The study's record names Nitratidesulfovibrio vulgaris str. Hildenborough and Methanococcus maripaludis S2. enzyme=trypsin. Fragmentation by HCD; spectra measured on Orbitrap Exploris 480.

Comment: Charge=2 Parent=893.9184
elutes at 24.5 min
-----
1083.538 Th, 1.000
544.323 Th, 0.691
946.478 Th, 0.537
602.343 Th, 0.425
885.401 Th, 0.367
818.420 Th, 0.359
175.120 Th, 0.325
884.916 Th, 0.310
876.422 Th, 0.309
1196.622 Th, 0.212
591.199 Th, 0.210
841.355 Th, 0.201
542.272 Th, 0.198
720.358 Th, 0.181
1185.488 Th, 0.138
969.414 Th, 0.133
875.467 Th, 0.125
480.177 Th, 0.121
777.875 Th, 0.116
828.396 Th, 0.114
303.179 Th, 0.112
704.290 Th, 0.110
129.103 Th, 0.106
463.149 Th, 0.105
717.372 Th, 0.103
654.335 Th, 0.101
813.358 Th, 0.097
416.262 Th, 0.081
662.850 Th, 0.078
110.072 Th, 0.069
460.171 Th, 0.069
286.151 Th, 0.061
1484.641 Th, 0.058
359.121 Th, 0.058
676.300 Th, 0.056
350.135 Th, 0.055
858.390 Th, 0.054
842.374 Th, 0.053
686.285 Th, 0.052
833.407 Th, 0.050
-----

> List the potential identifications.
MTDDQIHQTDWLQR - 99%

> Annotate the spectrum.
110.072 = Imm-H; 175.120 = y1; 286.151 = y2-NH3; 303.179 = y2; 359.121 = DDQ internal; 416.262 = y3; 460.171 = TDDQ internal; 463.149 = b4; 542.272 = y8 2+; 602.343 = y4; 654.335 = y10-NH3 2+; 662.850 = y10 2+; 676.300 = a6; 686.285 = b11 2+; 704.290 = b6; 717.372 = y5; 720.358 = y11 2+; 777.875 = y12 2+; 813.358 = a7; 818.420 = y6; 828.396 = y13 2+; 841.355 = b7; 884.916 = precursor-H2O 2+; 885.401 = precursor-NH3 2+; 946.478 = y7; 969.414 = b8; 1083.538 = y8; 1185.488 = b10; 1196.622 = y9

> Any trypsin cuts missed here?
Count: 0.

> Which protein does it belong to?
Carbohydrate isomerase, KpsF/GutQ family (DVU_0160, Q72FQ3, Nitratidesulfovibrio vulgaris), residues 1 to 14.

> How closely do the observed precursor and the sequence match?
Computed m/z 893.9125, giving +6.6 ppm error.

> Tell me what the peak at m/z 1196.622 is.
You are looking at y9 at m/z 1196.622, which corresponds to the last 9 residues (IHQTDWLQR), charge 1+.